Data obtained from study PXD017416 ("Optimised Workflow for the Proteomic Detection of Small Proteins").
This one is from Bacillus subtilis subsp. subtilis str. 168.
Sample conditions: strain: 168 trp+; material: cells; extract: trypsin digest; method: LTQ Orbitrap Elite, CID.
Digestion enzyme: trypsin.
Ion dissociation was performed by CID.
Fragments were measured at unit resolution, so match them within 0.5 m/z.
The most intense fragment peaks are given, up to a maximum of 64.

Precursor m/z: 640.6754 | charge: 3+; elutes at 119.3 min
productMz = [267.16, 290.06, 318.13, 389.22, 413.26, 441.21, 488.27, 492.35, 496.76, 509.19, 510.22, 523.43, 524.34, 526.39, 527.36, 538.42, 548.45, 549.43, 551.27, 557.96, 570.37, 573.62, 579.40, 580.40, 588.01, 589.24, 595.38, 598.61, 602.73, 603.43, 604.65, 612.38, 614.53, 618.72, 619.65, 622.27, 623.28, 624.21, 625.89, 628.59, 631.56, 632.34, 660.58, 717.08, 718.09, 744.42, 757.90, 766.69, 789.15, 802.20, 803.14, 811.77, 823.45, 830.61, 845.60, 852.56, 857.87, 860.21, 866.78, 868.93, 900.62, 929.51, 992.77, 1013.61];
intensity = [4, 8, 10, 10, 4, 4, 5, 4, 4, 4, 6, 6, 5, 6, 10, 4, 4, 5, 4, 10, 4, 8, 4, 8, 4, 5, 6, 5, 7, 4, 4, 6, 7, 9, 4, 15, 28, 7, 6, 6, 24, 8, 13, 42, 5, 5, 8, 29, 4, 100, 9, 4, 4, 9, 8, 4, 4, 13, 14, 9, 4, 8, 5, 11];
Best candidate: [Carbamidomethyl]-MEAVLDNPYILITDKK (75%); or M[Carbamidomethyl]EAVLDNPYILITDKK (10%); or none of these (15%)
Measured neutral mass: 1919.004 Da
Ion assignments for the first candidate: b2 = 318.13, b3 = 389.22, b4 = 488.27, y11++ = 660.58, y12++ = 717.08, y13++ = 766.69, y14++ = 802.20, b14++ = 823.45, y7 = 830.61, y15++ = 866.78